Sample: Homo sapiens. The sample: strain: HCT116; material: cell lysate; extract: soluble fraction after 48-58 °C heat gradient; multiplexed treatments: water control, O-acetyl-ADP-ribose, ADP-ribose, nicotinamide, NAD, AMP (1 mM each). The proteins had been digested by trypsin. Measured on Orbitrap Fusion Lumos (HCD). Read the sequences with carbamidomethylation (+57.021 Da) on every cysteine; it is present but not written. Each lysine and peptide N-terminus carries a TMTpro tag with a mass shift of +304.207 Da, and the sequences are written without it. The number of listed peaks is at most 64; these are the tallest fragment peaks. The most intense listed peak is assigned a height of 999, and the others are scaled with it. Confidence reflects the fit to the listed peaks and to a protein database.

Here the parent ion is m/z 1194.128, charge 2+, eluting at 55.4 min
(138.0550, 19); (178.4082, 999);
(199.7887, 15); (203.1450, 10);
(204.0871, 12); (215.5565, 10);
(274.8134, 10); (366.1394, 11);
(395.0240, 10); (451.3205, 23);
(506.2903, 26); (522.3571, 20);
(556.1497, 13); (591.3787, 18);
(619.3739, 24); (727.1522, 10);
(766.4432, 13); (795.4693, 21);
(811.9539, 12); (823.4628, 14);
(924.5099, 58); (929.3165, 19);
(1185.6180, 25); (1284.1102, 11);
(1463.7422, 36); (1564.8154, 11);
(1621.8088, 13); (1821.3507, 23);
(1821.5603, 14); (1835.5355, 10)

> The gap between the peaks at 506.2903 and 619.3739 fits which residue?
The gap comes to 113.0836. The residue that fits is leucine or isoleucine (L/I), residue mass 113.0841.

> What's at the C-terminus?
K, lysine.

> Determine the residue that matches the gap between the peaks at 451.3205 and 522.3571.
The spacing of 71.0366 matches alanine (A), whose residue mass is 71.0371.

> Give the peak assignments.
y1 = 451.32; y2 = 522.36; y4 = 795.47; y10 = 1463.74; y12 = 1621.81; b2 = 506.29; b3 = 619.37; b4 = 766.44; b5 = 823.46; b6 = 924.51; a3 = 591.38; p-NH3++ = 1185.62

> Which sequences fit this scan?
#1 SNIFGTPEENQASWAK | confident

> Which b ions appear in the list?
b2, b3, b4, b5 and b6.

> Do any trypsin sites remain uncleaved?
No missed sites.